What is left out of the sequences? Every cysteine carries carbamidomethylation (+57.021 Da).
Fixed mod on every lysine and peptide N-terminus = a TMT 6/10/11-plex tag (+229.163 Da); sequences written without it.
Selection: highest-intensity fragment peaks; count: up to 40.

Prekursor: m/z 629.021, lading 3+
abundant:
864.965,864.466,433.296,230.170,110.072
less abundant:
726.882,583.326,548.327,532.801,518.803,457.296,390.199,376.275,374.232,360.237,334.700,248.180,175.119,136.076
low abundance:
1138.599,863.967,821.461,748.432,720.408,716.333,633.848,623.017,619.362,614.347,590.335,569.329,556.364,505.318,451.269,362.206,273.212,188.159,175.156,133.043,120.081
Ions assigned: y1 376.275 | y2 433.296 | y3 548.327 | y4 619.362 | y5 720.408 | y6 821.461 | y9 1138.599 | y10++ 748.432 | b1 390.199 | b2++ 374.232 | b4++ 451.269 | b5++ 532.801 | b6++ 583.326 | b7++ 633.848 | b9++ 726.882 | a1 362.206 | precursor-H2O+++ 623.017 | C(cam) immonium 133.043 | Y immonium 136.076 | whole tag 230.170
Proposed sequence: CKPGYTTADGK - secure
Modified residues: only the fixed ones
Calculated monoisotopic mass: 1884.0384 Da
Backbone bonds with an ion: 9 of 10
Protein: Complement factor H related 5 (CFHR5, E1BCJ2)
Residues: 175-185
Stretches of unproven order: P3-G4

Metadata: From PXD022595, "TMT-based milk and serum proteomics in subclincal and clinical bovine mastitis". Sample origin: Bos taurus. Conditions of this sample: material: serum. Digest: trypsin. The spectra were recorded on Q Exactive.